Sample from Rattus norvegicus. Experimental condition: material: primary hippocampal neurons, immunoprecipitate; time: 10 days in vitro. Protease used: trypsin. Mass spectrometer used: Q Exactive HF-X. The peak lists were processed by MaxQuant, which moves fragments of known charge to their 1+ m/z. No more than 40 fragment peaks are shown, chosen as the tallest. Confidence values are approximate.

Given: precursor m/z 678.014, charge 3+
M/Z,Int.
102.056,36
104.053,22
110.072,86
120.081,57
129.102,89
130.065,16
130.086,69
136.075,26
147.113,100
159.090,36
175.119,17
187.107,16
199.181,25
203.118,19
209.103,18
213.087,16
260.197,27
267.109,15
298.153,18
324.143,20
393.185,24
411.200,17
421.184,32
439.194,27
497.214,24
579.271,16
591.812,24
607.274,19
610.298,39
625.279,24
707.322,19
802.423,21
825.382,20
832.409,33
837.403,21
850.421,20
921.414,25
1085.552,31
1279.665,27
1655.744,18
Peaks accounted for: [(147.113, "y1 +K"), (260.197, "y2 +L"), (802.423, "y7"), (1085.552, "y9 +PW"), (591.812, "y10++ +P"), (1279.665, "y11 +P"), (439.194, "b4"), (625.279, "b5 +W"), (850.421, "b7 +KP"), (129.102, "y1-H2O"), (130.086, "y1-NH3"), (213.087, "b2-H2O"), (421.184, "b4-H2O"), (832.409, "b7-H2O"), (1655.744, "b14-H2O"), (102.056, "a1"), (411.200, "a4"), (209.103, "int AH"), (324.143, "int HW"), (110.072, "immonium H"), (159.090, "immonium W")]
Call: ETAHWKPPPWNDVDVLK
Estimated confidence: confident
Formula: C95H138N24O26
Calculated mass: 2031.0214 Da
Share of listed intensity explained: 64%
Cleavages seen: 8 of 16
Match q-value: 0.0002
Measured neutral mass: 2031.020 Da
Order taken from the database: E1-H4, P9-W10, N11-V15